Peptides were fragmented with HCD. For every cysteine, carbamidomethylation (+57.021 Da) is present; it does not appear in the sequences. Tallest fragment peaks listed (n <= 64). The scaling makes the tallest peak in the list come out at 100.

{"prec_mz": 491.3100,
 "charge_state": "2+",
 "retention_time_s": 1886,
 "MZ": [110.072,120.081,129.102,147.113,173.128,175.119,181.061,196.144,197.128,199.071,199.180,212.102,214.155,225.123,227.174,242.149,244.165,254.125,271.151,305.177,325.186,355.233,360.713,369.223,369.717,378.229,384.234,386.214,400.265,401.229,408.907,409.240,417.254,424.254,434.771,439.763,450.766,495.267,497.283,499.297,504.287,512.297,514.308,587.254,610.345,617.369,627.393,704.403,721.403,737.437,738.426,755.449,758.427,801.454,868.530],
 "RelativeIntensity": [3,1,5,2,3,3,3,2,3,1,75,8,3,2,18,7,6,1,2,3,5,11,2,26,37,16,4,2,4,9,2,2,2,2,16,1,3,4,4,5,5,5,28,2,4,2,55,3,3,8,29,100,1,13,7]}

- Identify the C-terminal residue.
  Lysine, K.

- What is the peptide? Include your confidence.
  LIQLNRPK
Confidence: fairly high

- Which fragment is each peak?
  147.113: y1+, 244.165: y2+, 400.265: y3+, 514.308: y4+, 627.393: y5+, 755.449: y6+, 378.229: y6++, 868.530: y7+, 434.771: y7++, 227.174: b2+, 355.233: b3+, 129.102: y1-H2O+, 497.283: y4-NH3+, 738.426: y6-NH3+, 369.717: y6-NH3++, 199.180: a2+, 214.155: int(IQ-CO), 242.149: int(IQ), 271.151: int(NR), 384.234: int(LNR)

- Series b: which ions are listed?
  b2 and b3.

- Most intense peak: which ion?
  mz=755.449; ion=y6+; description=the last 6 residues (QLNRPK), charge 1+